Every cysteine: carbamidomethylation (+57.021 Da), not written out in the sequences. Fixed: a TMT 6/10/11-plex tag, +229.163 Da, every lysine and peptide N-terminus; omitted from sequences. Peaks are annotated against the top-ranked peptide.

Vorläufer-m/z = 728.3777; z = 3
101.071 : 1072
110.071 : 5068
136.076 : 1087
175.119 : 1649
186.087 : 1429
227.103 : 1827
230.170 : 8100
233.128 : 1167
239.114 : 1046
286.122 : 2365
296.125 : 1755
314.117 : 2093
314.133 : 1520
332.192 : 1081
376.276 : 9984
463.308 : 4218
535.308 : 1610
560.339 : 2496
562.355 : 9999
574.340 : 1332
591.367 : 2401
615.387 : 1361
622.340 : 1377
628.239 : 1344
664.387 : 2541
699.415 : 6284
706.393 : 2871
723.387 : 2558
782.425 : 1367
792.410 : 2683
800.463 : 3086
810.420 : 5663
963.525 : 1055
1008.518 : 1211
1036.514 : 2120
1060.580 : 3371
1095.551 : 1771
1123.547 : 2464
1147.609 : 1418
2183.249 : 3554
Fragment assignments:
* 110.071 = imm(H)
* 136.076 = imm(Y)
* 227.103 = int(PE)
* 230.170 = cleaved tag
* 239.114 = int(TH)
* 296.125 = int(SPE-H2O)
* 314.133 = int(SPE)
* 376.276 = y1
* 535.308 = b3
* 562.355 = y2
* 622.340 = b4
* 699.415 = y3
* 723.387 = b5
* 782.425 = a6
* 792.410 = b6-H2O
* 800.463 = y4
* 810.420 = b6
* 963.525 = y5
* 1008.518 = a8
* 1036.514 = b8
* 1060.580 = y6
* 1095.551 = a9
* 1123.547 = b9
* 1147.609 = y7
Suggested sequence: TGFSTSPESPYTHWK (confidence 99%)
Mods: only the fixed ones
Chemical formula: C95[13C]8H149N21[15N]2O29
Calculated mass: 2182.1101 Da
Backbone bonds with an ion: 11 of 14
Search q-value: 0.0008
Protein: Protein arginine N-methyltransferase 1 (PRMT1, Q99873)
Residues: 299-313
Species: Homo sapiens
Precursor neutral mass: 2182.111 Da
Stretches of unproven order: T1-F3, P7-E8

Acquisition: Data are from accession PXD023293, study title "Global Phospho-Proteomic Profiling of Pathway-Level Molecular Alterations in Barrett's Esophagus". Sampled organism(s): Homo sapiens. Conditions of this sample: material: esophageal biopsy; multiplexed: Barrett's esophagus, paired adjacent normal and non-Barrett's control biopsies. The protease here was trypsin. The spectra were recorded on Q Exactive HF-X. Multiply charged fragments may be listed at their singly charged m/z, since the data were charge-deconvoluted.